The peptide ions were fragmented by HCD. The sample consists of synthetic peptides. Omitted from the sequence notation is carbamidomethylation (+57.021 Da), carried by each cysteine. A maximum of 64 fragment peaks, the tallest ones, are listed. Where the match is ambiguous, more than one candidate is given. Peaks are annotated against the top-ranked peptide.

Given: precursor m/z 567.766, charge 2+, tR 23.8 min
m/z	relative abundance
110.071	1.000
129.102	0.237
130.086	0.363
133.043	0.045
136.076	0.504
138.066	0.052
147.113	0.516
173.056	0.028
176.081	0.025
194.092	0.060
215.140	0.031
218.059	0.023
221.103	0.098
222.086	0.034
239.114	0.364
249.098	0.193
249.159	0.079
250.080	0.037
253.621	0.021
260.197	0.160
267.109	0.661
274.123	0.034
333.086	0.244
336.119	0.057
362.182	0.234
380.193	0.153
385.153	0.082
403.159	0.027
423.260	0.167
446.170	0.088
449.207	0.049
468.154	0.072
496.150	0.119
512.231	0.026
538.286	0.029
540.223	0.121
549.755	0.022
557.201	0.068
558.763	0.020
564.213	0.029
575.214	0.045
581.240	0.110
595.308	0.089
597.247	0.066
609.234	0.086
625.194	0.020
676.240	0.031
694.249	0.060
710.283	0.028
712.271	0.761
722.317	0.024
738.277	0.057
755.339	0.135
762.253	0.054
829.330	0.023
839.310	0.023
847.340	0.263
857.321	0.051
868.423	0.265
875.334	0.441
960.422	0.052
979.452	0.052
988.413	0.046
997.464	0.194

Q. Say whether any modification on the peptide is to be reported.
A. No modification to report.

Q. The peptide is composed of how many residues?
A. 9 residues.

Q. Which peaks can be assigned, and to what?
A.
m/z 110.071: imm H
m/z 129.102: y1-H2O
m/z 130.086: y1-NH3
m/z 133.043: imm C(cam)
m/z 136.076: imm Y
m/z 147.113: y1
m/z 173.056: internal GD
m/z 218.059: internal CG
m/z 239.114: a2
m/z 249.098: b2-H2O
m/z 260.197: y2
m/z 267.109: b2
m/z 274.123: internal LC
m/z 333.086: internal CGD
m/z 336.119: internal GDY
m/z 362.182: b3-H2O
m/z 380.193: b3
m/z 423.260: y3
m/z 446.170: internal LCGD
m/z 496.150: internal CGDY
m/z 512.231: a4
m/z 538.286: y4
m/z 540.223: b4
m/z 558.763: p-H2O++
m/z 595.308: y5
m/z 597.247: b5
m/z 712.271: b6
m/z 755.339: y6
m/z 847.340: a7
m/z 857.321: b7-H2O
m/z 868.423: y7
m/z 875.334: b7
m/z 960.422: a8
m/z 979.452: y8-H2O
m/z 988.413: b8
m/z 997.464: y8

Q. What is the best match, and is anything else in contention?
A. HELCGDYIK (very high, 99%)

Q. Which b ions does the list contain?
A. b2, b3, b4, b5, b6, b7 and b8.

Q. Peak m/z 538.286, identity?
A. The ion at m/z 538.286 is y4, corresponding to the last 4 residues (DYIK), charge 1+.

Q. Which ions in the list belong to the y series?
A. y1, y2, y3, y4, y5, y6, y7 and y8.